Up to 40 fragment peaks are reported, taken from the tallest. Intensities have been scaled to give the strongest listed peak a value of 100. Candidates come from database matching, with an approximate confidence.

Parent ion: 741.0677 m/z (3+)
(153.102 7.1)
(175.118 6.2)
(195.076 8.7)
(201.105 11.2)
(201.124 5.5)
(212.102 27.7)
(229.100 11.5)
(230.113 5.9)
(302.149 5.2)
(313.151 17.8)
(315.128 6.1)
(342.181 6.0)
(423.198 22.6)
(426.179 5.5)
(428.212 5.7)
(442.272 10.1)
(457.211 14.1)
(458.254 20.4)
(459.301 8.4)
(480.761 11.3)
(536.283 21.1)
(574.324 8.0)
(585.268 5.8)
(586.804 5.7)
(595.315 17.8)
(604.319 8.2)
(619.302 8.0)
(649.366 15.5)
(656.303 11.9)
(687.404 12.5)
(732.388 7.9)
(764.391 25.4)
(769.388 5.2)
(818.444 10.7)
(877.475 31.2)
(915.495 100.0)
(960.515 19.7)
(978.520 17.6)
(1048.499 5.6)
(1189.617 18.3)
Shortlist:
* N[+0.9840]GIHILDLTQTVPMLDQALK (probable, 95%)
Elemental formula: C98H165N25O31S
Calculated monoisotopic mass: 2220.1824 Da
Precursor mass error: -0.5 ppm
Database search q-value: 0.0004
Protein match: Small ribosomal subunit protein uS2 (rpsB, Q5LRZ4)
Identified fragments:
m/z 915.495: y8
m/z 877.475: b8
m/z 212.102: b4^2
m/z 764.391: b7
m/z 423.198: b4
m/z 536.283: b5
m/z 458.254: y8^2
m/z 960.515: b9-H2O
m/z 1189.617: b11-H2O
m/z 595.315: b11-H2O^2
m/z 978.520: b9
m/z 649.366: b6
m/z 457.211: int. PMLD
m/z 687.404: y6
m/z 656.303: int. PMLDQA
m/z 229.100: int. PM
m/z 480.761: b9-H2O^2
m/z 201.105: int. PM-CO
m/z 818.444: y7
m/z 604.319: b11^2
m/z 574.324: y5
m/z 315.128: int. DQA
m/z 230.113: int. TQ
m/z 585.268: int. PMLDQ
m/z 428.212: int. LDQA
m/z 201.124: int. TV

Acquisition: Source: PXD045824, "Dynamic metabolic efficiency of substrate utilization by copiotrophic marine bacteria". The study covers Alteromonas macleodii and Ruegeria pomeroyi DSS-3. Conditions of this sample: strain: DSS-3; material: cells; medium: acetate. Protease used: trypsin. The mass spectrometer used for acquisition was Orbitrap Fusion.